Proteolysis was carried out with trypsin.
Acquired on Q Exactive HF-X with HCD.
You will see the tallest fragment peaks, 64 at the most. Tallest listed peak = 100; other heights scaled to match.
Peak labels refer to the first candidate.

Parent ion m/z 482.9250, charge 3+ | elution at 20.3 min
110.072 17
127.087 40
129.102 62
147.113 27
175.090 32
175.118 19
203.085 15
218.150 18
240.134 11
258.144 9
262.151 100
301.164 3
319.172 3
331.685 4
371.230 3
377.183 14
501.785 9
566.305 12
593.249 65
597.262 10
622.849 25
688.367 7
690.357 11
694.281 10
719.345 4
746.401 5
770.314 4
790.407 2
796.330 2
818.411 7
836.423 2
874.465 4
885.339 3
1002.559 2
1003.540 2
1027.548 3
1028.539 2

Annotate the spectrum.
147.113 → y_1 +K
218.150 → y_2 +A
746.401 → y_7
874.465 → y_8 +Q
1002.559 → y_9 +K
501.785 → y_9^2+
566.305 → y_10^2+ +E
622.849 → y_11^2+ +I
688.367 → y_12^2+ +M
203.085 → b_2 +AM
129.102 → y_1-H2O
175.090 → a_2
371.230 → internal-IEK

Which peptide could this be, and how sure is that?
  AMIEKQKEAAEAK (confidence 99%)

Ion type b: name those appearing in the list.
b2.